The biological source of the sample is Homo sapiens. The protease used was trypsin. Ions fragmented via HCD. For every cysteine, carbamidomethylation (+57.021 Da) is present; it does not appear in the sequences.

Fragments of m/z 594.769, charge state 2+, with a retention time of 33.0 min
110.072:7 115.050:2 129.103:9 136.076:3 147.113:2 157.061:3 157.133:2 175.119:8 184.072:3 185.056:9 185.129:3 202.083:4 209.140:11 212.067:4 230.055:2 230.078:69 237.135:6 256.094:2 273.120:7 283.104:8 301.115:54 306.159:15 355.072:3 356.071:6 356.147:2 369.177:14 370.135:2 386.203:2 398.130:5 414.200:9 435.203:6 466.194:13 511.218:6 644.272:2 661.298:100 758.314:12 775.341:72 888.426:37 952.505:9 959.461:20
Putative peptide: NN(deam)ALNPEEMR (confidence 0.65) / N(deam)NALNPEEMR (confidence 0.35)
Same sequence; the site is what is uncertain.
Source protein: Importin subunit alpha-7 (KPNA6, O60684)
Taxon: Homo sapiens
Fragment matches, taking the likeliest candidate:
175.119 y1
306.159 y2
435.203 y3
661.298 y5
775.341 y6
888.426 y7
959.461 y8
230.078 b2
301.115 b3
414.200 b4
644.272 y5-NH3
758.314 y6-NH3
212.067 b2-H2O
283.104 b3-H2O
511.218 b5-NH3
202.083 a2
273.120 a3
386.203 a4
157.133 int. AL-CO
185.129 int. AL
356.147 int. PEE